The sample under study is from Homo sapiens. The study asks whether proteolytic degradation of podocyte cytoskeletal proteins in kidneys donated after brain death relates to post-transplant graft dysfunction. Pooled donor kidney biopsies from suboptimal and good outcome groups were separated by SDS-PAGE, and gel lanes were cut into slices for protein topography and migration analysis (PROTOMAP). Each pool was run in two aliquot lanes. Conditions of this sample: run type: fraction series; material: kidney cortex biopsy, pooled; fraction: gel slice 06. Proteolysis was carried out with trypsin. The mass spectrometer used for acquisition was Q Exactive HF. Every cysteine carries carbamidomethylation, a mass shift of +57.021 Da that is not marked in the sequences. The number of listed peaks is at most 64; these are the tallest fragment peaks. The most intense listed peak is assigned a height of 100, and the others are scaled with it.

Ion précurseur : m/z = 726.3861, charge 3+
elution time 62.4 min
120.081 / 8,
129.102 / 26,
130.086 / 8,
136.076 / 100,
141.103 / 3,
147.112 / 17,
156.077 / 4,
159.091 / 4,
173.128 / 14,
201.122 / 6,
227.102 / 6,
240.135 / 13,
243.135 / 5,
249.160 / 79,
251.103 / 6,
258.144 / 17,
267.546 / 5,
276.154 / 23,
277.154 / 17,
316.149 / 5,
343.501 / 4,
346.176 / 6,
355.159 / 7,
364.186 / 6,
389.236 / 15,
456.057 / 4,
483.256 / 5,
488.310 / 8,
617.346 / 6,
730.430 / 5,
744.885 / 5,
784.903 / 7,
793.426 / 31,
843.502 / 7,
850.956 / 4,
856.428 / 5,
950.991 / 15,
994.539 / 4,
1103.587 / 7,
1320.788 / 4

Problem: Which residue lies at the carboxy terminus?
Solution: That is lysine (K).

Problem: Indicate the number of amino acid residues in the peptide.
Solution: The peptide has 18 residues.

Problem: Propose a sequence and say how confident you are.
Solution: {"LYSLDPEQKEMLIEVIEK": 0.99}

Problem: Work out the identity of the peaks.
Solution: y1-H2O 129.102; y1-NH3 130.086; imm Y 136.076; y1 147.112; SL-CO internal 173.128; SL internal 201.122; PE internal 227.102; IE internal 243.135; a2 249.160; YS internal 251.103; y2-H2O 258.144; y2 276.154; b2 277.154; SLD internal 316.149; b3-H2O 346.176; PEQ internal 355.159; b3 364.186; y3 389.236; PEQK internal 483.256; y4 488.310; y5 617.346; y6 730.430; y13-NH3++ 784.903; y13++ 793.426; y7 843.502; y14++ 850.956; y16++ 950.991; y9 1103.587

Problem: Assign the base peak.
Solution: m/z 136.076 is due to imm Y, that is, the immonium ion of tyrosine.

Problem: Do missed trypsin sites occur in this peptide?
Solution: The sequence shows 1: after K9.

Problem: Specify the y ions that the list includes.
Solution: y1, y2, y3, y4, y5, y6, y7, y9, y13, y14 and y16.

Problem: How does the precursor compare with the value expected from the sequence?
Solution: Compared with the calculated m/z (726.3852), the error amounts to +1.3 ppm.